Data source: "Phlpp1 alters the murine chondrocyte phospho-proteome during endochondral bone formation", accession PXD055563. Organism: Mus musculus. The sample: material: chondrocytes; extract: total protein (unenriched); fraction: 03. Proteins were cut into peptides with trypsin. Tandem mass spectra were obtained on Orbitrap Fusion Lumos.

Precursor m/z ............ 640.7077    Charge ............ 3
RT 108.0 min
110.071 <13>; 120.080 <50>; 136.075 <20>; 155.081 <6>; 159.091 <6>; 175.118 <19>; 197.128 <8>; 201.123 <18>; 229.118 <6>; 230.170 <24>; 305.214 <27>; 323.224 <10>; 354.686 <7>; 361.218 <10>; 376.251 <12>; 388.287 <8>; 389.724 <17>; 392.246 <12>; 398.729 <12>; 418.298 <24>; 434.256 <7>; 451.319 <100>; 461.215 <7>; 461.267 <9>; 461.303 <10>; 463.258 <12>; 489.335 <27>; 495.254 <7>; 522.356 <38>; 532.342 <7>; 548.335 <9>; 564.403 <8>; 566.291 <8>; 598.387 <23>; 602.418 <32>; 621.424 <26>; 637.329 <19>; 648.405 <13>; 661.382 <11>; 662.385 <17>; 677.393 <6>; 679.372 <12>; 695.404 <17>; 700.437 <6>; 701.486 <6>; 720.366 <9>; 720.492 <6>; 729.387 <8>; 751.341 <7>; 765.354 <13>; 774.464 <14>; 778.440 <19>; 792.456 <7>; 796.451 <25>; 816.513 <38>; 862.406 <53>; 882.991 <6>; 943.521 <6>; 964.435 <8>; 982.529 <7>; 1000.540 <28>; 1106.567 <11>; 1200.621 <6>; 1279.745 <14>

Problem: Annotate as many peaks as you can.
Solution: 120.080 immonium F, 305.214 intact tag, 451.319 y1, 461.303 b2, 522.356 y2, 548.335 b3, 621.424 y3, 677.393 b4-H2O, 695.404 b4, 720.492 y4, 778.440 b5-H2O, 796.451 b5, 943.521 b6, 982.529 b7-H2O, 1000.540 b7, 1200.621 b9

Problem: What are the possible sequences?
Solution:
  (+304.21)-GVSFTFGAEVVAK(+304.21), 0.99

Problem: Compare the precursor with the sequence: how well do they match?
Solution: m/z (calc) = 640.7077; error = 0.0 ppm.

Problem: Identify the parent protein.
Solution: Serine/threonine-protein phosphatase PP1-alpha catalytic subunit (Ppp1ca, P62137), residues 222 to 234 (other genes whose proteins hold it: 1).

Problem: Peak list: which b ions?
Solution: b2, b3, b4, b5, b6, b7 and b9.

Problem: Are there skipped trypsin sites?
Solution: No site was missed.